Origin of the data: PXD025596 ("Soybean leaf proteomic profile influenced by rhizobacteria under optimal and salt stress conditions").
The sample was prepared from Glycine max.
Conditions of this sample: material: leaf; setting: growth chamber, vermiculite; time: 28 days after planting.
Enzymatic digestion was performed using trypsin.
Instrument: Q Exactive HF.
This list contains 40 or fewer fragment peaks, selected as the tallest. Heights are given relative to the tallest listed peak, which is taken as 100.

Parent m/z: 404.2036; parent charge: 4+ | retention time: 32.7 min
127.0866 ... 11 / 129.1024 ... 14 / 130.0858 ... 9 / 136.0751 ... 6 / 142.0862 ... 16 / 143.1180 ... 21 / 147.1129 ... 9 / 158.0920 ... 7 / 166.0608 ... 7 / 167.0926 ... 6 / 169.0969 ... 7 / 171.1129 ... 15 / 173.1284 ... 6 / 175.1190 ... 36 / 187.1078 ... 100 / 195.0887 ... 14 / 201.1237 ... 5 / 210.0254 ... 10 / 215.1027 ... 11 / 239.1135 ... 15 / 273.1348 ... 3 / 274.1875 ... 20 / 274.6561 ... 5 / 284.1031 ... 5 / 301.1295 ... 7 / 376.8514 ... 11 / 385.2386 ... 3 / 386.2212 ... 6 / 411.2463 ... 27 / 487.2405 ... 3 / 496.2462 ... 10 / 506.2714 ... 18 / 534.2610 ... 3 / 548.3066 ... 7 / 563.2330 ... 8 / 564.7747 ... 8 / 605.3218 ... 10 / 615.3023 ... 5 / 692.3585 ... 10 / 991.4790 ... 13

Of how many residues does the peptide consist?
16 residues long.

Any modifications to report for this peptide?
No, there is none to report.

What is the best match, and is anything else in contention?
DVAVTHGGGQSGHHVR
Probability: 99%

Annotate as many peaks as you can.
y1 175.12 | y2 274.19 | y3 411.25 | y4 548.31 | y4++ 274.66 | y5 605.32 | y6 692.36 | y10 991.48 | y10++ 496.25 | y11++ 564.77 | y11+++ 376.85 | y12++ 615.30 | b2 215.10 | y1-NH3 158.09 | y10-H2O++ 487.24 | a2 187.11 | int VA-CO 143.12 | int HG-CO 167.09 | int VA 171.11 | int VT-CO 173.13 | int HG 195.09 | int VT 201.12 | int TH 239.11

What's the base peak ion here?
Identity of m/z 187.1078: a2 - the first 2 residues (DV), charge 1+, minus CO.

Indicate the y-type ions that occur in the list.
y1, y2, y3, y4, y5, y6, y10, y11 and y12.

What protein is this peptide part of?
Alpha/beta hydrolase fold-3 domain-containing protein (LOC100806530, I1KFJ1), residues 54 to 69; the same sequence is also encoded elsewhere (other genes: 1).

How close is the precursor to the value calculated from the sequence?
theoretical_mz=404.2027; error=+2.1 ppm.